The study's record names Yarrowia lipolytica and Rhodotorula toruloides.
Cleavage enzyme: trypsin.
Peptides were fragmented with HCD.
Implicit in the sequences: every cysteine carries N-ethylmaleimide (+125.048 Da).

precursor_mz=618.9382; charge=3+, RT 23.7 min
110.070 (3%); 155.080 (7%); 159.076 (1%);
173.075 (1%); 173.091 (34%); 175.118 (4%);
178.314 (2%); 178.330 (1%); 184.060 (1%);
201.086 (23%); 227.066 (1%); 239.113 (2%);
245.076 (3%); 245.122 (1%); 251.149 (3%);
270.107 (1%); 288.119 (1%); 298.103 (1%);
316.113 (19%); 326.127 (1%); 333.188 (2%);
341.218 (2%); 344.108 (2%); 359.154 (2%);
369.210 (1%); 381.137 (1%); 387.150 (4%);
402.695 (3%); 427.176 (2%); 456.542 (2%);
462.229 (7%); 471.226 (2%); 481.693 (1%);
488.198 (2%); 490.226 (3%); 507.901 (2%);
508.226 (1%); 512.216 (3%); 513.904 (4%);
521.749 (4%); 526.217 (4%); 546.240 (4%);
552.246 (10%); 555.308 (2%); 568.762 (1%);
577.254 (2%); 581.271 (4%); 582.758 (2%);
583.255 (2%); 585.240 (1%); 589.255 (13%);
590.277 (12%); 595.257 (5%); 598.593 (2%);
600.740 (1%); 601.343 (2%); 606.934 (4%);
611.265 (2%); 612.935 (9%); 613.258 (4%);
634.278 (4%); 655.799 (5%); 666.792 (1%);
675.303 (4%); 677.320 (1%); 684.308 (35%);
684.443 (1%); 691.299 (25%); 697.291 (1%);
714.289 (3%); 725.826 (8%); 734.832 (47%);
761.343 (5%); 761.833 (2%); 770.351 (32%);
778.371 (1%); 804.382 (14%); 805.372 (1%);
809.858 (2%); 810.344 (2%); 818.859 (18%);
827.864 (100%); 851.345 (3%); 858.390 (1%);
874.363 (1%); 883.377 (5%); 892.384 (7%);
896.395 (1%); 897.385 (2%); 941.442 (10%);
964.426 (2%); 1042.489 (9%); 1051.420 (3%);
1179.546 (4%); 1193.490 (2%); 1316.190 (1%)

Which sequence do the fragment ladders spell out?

The neutral mass calculated from the precursor m/z 618.9382 and charge 3+ is 1853.793 Da.

y ions read from the C-terminal end; the starting point is water plus a proton (19.018):
y1 175.118: +156.100 = R
y3 333.188: +158.070 = a gap consistent with A + S, or G + T
y4 462.229: +129.041 = E
y5 577.254: +115.025 = D
y6 634.278: +57.024 = G
y7 691.299: +57.021 = G
y8 804.382: +113.083 = L/I
y9 941.442: +137.060 = H
y10 1042.489: +101.047 = T
y11 1179.546: +137.057 = H
MH+ exceeds the last y ion by 675.25, corresponding to a gap that this step does not resolve

For the b series, read from the N-terminus and start from a proton (1.007):
b2 201.086: +200.079 = a gap consistent with A + E
b3 316.113: +115.027 = D
b4 387.150: +71.037 = A
b5 488.198: +101.048 = T
b 1051.420: +563.222 = a gap that this step does not resolve

Joining the ladders at b 488.198 and y 1179.546: 188.06 = a gap consistent with G + M, or S + T

So far the sequence reads [200.079]DAT[188.06]HTHLGGDE[158.070]R, with masses in place of the unread parts. Each L may be isoleucine.

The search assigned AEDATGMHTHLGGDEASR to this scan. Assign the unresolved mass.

200.079 Da is AE, whose residues add up to 200.080.
188.06 Da is GM, whose residues add up to 188.062.
158.070 Da is AS, whose residues add up to 158.069.
Peptide mass: 1853.796 Da (calculated).

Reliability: 99%
Matched peaks: 110.070 = imm(H), 159.076 = int TG, 173.091 = a2, 175.118 = y1, 201.086 = b2, 227.066 = int ED-H2O, 239.113 = int HT, 245.076 = int ED, 245.122 = y2-NH3, 251.149 = int HL, 288.119 = a3, 298.103 = b3-H2O, 316.113 = b3, 326.127 = int GMH, 333.188 = y3, 359.154 = a4, 387.150 = b4, 402.695 = y8^2, 427.176 = int TGMH, 462.229 = y4, 471.226 = y9^2, 488.198 = b5, 513.904 = y15^3, 521.749 = y10^2, 526.217 = b10^2, 552.246 = y16^3, 577.254 = y5, 581.271 = y11-H2O^2, 582.758 = b11^2, 590.277 = y11^2, 595.257 = y17^3, 611.265 = b12^2, 612.935 = parent-H2O^3, 613.258 = parent-NH3^3, 634.278 = y6, 655.799 = y12^2, 675.303 = y13-H2O^2, 684.308 = y13^2, 691.299 = y7, 697.291 = b14^2, 725.826 = y14-H2O^2, 734.832 = y14^2, 761.343 = y15-H2O^2, 761.833 = y15-NH3^2, 770.351 = y15^2, 804.382 = y8, 818.859 = y16-H2O^2, 827.864 = y16^2, 883.377 = y17-H2O^2, 892.384 = y17^2, 941.442 = y9, 1042.489 = y10, 1051.420 = b10, 1179.546 = y11